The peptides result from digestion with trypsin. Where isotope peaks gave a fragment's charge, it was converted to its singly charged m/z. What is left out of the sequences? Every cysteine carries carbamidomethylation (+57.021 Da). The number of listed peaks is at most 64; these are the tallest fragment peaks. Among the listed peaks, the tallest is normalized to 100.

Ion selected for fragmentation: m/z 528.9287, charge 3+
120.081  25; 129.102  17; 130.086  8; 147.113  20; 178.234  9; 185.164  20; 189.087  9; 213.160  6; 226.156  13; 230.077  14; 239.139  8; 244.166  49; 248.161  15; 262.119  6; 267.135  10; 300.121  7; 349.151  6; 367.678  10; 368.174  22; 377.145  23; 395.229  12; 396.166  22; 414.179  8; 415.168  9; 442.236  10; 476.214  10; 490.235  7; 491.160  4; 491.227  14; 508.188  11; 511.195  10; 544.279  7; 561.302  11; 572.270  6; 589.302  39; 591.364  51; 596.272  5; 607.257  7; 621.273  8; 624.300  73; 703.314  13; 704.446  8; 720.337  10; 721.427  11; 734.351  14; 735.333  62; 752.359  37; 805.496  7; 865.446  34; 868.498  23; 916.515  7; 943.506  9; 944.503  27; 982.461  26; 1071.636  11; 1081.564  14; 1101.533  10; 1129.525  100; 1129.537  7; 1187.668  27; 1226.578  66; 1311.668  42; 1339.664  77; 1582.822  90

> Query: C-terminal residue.
Lysine, K.

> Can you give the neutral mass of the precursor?
That works out to 1583.764 Da: (m/z − 1.00728) × 3.

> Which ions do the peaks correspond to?
* 147.113 = y1
* 248.161 = y2
* 395.229 = y3
* 624.300 = y6
* 752.359 = y7
* 865.446 = y8
* 572.270 = y10++
* 213.160 = b2
* 442.236 = b4
* 589.302 = b5
* 720.337 = b6
* 129.102 = y1-H2O
* 130.086 = y1-NH3
* 734.351 = y7-H2O
* 735.333 = y7-NH3
* 367.678 = y7-H2O++
* 368.174 = y7-NH3++
* 490.235 = y9-NH3++
* 703.314 = b6-NH3
* 185.164 = a2
* 561.302 = a5
* 230.077 = internal-GGD
* 377.145 = internal-DNF
* 508.188 = internal-DNFM
* 120.081 = Imm-F

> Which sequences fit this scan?
VIDNFMIQGGDFTK, confident, 99%

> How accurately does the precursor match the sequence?
The calculated m/z equals 528.9291; accordingly, the error equals -0.7 ppm.

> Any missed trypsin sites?
Missed sites: 0.

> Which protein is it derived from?
Peptidyl-prolyl cis-trans isomerase (LOC118266399, A0A2H1VPI2, Spodoptera frugiperda), residues 82 to 95; it is shared, with other genes numbering 1.

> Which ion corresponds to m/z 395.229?
The peak at m/z 395.229 comes from y3, that is, the last 3 residues (FTK), charge 1+.